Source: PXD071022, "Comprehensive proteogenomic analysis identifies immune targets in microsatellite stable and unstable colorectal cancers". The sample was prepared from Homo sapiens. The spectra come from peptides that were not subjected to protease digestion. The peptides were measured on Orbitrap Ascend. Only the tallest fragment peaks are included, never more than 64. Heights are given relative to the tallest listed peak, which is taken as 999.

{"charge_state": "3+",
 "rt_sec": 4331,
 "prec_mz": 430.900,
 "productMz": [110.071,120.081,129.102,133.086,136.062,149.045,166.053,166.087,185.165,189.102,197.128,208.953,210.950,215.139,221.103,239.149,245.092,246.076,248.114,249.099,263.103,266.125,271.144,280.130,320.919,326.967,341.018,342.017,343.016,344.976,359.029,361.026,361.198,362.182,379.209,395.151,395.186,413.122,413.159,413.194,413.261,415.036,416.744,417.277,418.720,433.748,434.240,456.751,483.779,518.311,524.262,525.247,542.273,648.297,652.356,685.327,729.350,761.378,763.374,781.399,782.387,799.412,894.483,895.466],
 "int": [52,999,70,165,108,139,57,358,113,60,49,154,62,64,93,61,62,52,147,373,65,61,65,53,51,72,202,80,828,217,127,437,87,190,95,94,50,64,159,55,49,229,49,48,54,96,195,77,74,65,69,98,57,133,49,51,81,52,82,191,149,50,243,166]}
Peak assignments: 110.071 (imm H), 120.081 (imm F), 166.087 (y1), 248.114 (b2-18), 249.099 (b2-17), 263.103 (y2-17), 266.125 (b2), 280.130 (y2), 361.198 (b3-18), 362.182 (b3-17), 379.209 (b3), 456.751 (b7^2+), 524.262 (b4-18), 525.247 (b4-17), 542.273 (b4), 652.356 (b5-18), 781.399 (b6-18), 782.387 (b6-17), 799.412 (b6), 894.483 (b7-18), 895.466 (b7-17)
Potential peptides:
* QHIYKEIVNF (0.99)
Mods: none
Molecular formula: C61H91N15O16
Calculated monoisotopic mass: 1289.6768 Da
Intensity explained: 42%
Protein match: Mitogen-activated protein kinase 13 (MAPK13, O15264)
Measured neutral mass: 1289.678 Da
Order taken from the database: Q1-H2, K5-E6